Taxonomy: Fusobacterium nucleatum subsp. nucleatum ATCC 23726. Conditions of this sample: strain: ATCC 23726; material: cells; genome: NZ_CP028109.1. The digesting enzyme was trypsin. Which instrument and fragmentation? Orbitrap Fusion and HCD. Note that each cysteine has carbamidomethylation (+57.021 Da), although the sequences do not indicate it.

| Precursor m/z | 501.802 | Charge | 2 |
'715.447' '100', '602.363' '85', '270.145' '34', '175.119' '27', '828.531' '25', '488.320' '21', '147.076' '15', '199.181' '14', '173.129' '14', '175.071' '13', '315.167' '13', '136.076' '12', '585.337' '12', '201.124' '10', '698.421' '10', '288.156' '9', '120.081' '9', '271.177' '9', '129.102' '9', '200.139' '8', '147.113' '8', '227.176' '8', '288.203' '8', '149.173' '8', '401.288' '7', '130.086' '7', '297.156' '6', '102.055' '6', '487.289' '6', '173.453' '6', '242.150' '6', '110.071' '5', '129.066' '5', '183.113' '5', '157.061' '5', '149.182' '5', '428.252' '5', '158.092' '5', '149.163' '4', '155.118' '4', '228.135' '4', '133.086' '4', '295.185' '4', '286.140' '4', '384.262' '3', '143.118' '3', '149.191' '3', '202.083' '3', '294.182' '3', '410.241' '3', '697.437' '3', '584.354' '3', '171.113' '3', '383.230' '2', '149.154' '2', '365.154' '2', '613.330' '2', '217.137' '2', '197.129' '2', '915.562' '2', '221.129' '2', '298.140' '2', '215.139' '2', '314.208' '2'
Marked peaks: y1 175.12; y2 288.20; y3 401.29; y4 488.32; y5 602.36; y6 715.45; y7 828.53; y8 915.56; b2 175.07; b3 288.16; y1-NH3 158.09; y2-NH3 271.18; y3-NH3 384.26; y5-H2O 584.35; y5-NH3 585.34; y6-H2O 697.44; y6-NH3 698.42; b2-H2O 157.06; b3-H2O 270.15; b4-H2O 383.23; a2 147.08; int(SI-CO) 173.13; int(SI-H2O) 183.11; int(IL-CO) 199.18; int(LN-CO) 200.14; int(SI) 201.12; int(NS) 202.08; int(IL) 227.18; int(LN) 228.14; int(LNS-H2O) 297.16; int(SIL) 314.21; int(LNS) 315.17; int(SILN) 428.25
Candidate: SSILNSLLR - very strong
Modified residues: none
Molecular formula: C43H79N13O14
Theoretical neutral mass: 1001.5869 Da
Protein match: tRNA modification GTPase MnmE (mnmE, Q8RHA2)
Protein positions: 233-241
Protein's organism: Fusobacterium nucleatum
Residues whose order the peaks leave open: none